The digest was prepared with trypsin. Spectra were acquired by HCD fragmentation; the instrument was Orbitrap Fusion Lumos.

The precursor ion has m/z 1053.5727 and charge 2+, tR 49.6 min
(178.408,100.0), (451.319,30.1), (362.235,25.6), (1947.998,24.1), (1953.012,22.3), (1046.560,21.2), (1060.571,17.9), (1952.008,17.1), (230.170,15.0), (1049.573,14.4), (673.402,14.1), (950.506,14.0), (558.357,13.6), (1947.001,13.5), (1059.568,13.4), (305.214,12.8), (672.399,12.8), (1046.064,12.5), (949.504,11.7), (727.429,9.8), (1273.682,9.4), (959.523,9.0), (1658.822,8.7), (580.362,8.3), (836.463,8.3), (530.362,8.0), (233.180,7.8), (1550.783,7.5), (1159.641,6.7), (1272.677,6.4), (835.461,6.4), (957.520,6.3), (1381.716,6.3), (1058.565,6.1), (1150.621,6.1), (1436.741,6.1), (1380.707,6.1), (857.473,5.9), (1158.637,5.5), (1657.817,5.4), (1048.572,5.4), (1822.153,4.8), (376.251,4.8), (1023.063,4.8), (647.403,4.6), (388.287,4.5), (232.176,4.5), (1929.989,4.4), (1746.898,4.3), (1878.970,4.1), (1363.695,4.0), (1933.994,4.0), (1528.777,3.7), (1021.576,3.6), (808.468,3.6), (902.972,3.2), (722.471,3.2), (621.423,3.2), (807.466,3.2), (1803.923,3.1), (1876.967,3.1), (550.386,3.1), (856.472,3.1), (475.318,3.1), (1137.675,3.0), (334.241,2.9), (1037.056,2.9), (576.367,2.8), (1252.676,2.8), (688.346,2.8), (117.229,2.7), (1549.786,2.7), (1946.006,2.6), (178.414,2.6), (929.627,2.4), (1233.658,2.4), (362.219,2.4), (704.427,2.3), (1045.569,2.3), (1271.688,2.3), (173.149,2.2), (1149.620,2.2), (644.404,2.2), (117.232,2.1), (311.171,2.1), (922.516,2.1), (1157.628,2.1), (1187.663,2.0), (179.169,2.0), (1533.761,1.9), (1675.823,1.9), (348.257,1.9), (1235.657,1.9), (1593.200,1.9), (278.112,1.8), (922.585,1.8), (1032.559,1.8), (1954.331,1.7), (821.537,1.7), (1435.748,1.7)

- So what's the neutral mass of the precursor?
  2105.131 Da, the result of (m/z minus 1.00728) times 2.

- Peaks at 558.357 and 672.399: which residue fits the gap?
  The residue mass of asparagine (N) is 114.043, which matches the gap of 114.042.

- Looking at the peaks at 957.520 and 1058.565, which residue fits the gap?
  It works out to 101.045, which fits threonine (T) (residue mass 101.048).

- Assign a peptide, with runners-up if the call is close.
  (+304.21)-GPVNYNVTTEFEK(+304.21) (firm, 99%)

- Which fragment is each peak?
  305.214: intact tag; 311.171: internal PVN; 334.241: a1; 362.235: b1; 451.319: y1; 530.362: a3; 558.357: b3; 580.362: y2; 644.404: a4; 672.399: b4; 727.429: y3; 807.466: a5; 835.461: b5; 856.472: y4; 949.504: b6; 950.506: b6 isotope; 957.520: y5; 1048.572: b7; 1058.565: y6; 1149.620: b8; 1157.628: y7; 1271.688: y8

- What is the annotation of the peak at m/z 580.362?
  The ion y2 gives the peak at m/z 580.362; it corresponds to the last 2 residues (EK), charge 1+.